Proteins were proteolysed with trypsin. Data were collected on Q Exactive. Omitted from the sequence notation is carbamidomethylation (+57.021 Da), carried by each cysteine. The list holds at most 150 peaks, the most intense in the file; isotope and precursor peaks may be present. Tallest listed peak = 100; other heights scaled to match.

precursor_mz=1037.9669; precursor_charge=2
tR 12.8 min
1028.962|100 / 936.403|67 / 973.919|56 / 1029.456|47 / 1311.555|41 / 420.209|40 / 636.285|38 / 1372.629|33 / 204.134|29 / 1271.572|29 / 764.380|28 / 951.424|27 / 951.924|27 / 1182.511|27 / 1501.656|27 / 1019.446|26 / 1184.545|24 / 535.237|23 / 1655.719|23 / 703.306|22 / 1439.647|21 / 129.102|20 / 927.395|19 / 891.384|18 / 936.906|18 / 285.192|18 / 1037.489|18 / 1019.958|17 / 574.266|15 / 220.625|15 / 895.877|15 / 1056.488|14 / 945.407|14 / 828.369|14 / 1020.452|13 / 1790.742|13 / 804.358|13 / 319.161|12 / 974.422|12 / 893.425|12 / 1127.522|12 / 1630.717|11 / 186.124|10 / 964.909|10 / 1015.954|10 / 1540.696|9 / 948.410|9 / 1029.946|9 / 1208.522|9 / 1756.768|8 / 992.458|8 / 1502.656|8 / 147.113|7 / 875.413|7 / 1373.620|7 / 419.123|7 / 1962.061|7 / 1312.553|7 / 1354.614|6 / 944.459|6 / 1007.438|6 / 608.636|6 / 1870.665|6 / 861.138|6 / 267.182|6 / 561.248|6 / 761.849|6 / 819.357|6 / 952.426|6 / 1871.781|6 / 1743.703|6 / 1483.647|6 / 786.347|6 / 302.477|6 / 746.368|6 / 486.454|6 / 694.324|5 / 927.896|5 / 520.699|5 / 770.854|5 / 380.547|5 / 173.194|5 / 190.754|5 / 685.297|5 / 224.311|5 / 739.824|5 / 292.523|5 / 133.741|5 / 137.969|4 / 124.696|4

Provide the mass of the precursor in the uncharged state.
The value is 2073.919 Da, the product of (m/z − 1.00728) and 2.

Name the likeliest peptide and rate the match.
KGVCEETSGAYEKTDTDGK (99%)

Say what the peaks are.
- 147.113: y1
- 204.134: y2
- 319.161: y3
- 420.209: y4
- 535.237: y5
- 636.285: y6
- 764.380: y7
- 893.425: y8
- 1056.488: y9
- 1127.522: y10
- 1184.545: y11
- 1271.572: y12
- 1372.629: y13
- 1501.656: y14
- 1630.717: y15
- 1790.742: y16
- 895.877: y16++
- 945.407: y17++
- 973.919: y18++
- 186.124: b2
- 285.192: b3
- 574.266: b5
- 703.306: b6
- 804.358: b7
- 891.384: b8
- 948.410: b9
- 1019.446: b10
- 1182.511: b11
- 1311.555: b12
- 1439.647: b13
- 1540.696: b14
- 770.854: b14++
- 1655.719: b15
- 828.369: b15++
- 1756.768: b16
- 1871.781: b17
- 936.403: b17++
- 964.909: b18++
- 129.102: y1-H2O
- 746.368: y7-H2O
- 875.413: y8-H2O
- 1354.614: y13-H2O
- 1483.647: y14-H2O
- 267.182: b3-H2O
- 685.297: b6-H2O
- 786.347: b7-H2O
- 761.849: b14-H2O++
- 819.357: b15-H2O++
- 927.395: b17-H2O++
- 1028.962: prec-H2O++
- 419.123: CEE internal
- 927.896: b17-H2O++ isotope
- 936.906: b17++ isotope
- 974.422: y18++ isotope
- 1020.452: b10 isotope
- 1029.456: prec-H2O++ isotope
- 1312.553: b12 isotope
- 1373.620: y13 isotope
- 1502.656: y14 isotope

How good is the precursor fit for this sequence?
Theory gives m/z 1037.9653; the error is then +1.5 ppm.

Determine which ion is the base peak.
The peak at m/z 1028.962 is the ion prec-H2O++, which here means the whole peptide after loss of water.

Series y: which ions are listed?
y1, y2, y3, y4, y5, y6, y7, y8, y9, y10, y11, y12, y13, y14, y15, y16, y17 and y18.

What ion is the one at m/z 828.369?
m/z 828.369 is labelled b15++, which refers to the first 15 residues (KGVCEETSGAYEKTD), charge 2+.